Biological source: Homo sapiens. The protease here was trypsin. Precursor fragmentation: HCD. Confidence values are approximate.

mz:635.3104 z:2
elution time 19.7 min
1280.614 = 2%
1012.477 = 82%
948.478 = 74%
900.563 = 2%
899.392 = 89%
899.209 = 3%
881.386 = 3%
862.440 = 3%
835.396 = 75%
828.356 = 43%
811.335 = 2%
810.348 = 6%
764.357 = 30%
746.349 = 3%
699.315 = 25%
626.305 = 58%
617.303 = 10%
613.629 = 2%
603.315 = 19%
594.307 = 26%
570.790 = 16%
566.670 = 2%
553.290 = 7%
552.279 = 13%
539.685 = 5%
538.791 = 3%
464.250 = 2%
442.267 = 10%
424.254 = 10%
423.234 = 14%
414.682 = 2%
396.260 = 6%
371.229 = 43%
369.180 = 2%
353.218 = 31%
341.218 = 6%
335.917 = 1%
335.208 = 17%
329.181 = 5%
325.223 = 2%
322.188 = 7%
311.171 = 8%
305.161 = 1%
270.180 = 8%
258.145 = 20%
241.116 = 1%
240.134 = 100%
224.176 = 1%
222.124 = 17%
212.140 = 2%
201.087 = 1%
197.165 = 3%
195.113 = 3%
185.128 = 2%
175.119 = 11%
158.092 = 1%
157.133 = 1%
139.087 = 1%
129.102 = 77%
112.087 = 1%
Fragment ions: 175.119 y1 +R | 322.188 y2 +F | 423.234 y3 +T | 552.279 y4 +E | 699.315 y5 +M[Oxidation] | 828.356 y6 +E | 414.682 y6++ | 899.392 y7 +A | 1012.477 y8 +L | 570.790 y9++ +K | 258.145 b2 +EK | 371.229 b3 +L | 442.267 b4 +A | 158.092 y1-NH3 | 305.161 y2-NH3 | 764.357 y6-CH4SO | 810.348 y6-H2O | 811.335 y6-NH3 | 835.396 y7-CH4SO | 881.386 y7-H2O | 948.478 y8-CH4SO | 538.791 y9-CH4SO++ | 240.134 b2-H2O | 241.116 b2-NH3 | 353.218 b3-H2O | 424.254 b4-H2O | 603.315 parent-CH4SO++ | 626.305 parent-H2O++ | 157.133 internal LA-CO | 185.128 internal LA | 201.087 internal AE | 112.087 immonium R-NH3
ID: EKLAEM[Oxidation]ETFR (prob. 99%)
Precursor error: -0.7 ppm; Share of listed intensity explained: 78%; Source protein: Ceramide transfer protein (CERT1, Q9Y5P4); Location: 159-168; Neutral mass: 1268.606 Da; Stretches of unproven order: none